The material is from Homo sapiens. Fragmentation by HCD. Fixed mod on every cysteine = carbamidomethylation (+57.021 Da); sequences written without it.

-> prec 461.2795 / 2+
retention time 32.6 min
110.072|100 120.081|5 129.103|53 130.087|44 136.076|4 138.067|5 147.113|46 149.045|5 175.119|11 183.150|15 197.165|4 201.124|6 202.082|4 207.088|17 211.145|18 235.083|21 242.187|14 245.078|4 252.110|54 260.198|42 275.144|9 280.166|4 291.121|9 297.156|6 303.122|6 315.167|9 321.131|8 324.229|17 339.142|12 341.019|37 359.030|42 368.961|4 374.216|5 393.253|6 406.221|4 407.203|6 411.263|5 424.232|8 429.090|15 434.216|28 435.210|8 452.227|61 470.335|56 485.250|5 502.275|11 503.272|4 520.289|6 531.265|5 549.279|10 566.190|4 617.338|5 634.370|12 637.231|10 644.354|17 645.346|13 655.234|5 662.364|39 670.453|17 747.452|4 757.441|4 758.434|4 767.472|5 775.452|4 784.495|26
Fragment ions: 147.113 y1+ +K, 260.198 y2+ +L, 470.335 y4+ +PI, 670.453 y6+ +SL, 784.495 y7+ +N, 252.110 b2+ +HN, 339.142 b3+ +S, 452.227 b4+ +L, 549.279 b5+ +P, 275.144 b5++, 662.364 b6+ +I, 775.452 b7+ +L, 129.103 y1-H2O+, 130.087 y1-NH3+, 242.187 y2-H2O+, 767.472 y7-NH3+, 235.083 b2-NH3+, 321.131 b3-H2O+, 434.216 b4-H2O+, 531.265 b5-H2O+, 644.354 b6-H2O+, 757.441 b7-H2O+, 424.232 a4+, 634.370 a6+, 747.452 a7+, 183.150 internal LP-CO, 201.124 internal SL, 202.082 internal NS, 211.145 internal LP, 297.156 internal NSL-H2O, 315.167 internal NSL, 324.229 internal LPI, 411.263 internal SLPI, 110.072 immonium H
Likeliest peptide: HNSLPILK (confidence 99%)
Modified residues: none
Molecular formula: C42H72N12O11
Monoisotopic mass: 920.5444 Da
Matched intensity: 74%
Backbone bonds with an ion: 7 of 7
Protein: Zinc finger protein 512 (ZNF512, Q96ME7)
Taxon: Homo sapiens
Order taken from the database: none